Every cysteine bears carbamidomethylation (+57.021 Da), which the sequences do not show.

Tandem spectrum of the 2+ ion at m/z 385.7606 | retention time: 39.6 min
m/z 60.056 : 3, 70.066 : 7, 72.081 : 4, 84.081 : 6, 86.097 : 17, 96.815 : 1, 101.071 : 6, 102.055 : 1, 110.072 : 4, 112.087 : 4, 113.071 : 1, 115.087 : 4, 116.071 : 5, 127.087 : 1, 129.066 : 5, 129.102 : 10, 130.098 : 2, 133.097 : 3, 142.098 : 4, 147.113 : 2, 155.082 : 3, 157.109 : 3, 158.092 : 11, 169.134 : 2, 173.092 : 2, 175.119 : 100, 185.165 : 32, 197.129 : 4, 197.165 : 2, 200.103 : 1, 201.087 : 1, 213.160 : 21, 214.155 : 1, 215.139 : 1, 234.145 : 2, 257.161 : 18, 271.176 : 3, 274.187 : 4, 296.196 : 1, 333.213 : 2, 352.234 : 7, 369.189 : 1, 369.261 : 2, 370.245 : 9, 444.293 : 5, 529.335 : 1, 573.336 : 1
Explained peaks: 147.113: y1, 234.145: y2, 333.213: y3, 529.335: y5, 129.102: y1-H2O, 70.066: imm(P), 72.081: imm(V), 84.081: imm(K-NH3), 86.097: imm(L/I)
Candidate: KIPVVSK
Conf.: probable
Other contenders: -
Modifications: none
Chemical formula: C36H67N9O9
Calculated mass: 769.5062 Da
Precursor mass error: +0.6 ppm
Bond coverage: 4 of 6
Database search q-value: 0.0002
Neutral mass: 769.507 Da
Order not fixed by the main ion series: K1-I2, P3-V4

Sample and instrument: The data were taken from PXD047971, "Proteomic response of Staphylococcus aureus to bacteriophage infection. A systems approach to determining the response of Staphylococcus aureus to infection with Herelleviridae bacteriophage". Source species: Staphylococcus aureus. Experimental condition: strain: SA191REV (sequence type 239); material: cells; medium: LB. Protease for the digest: trypsin. Spectra were acquired on Q Exactive HF.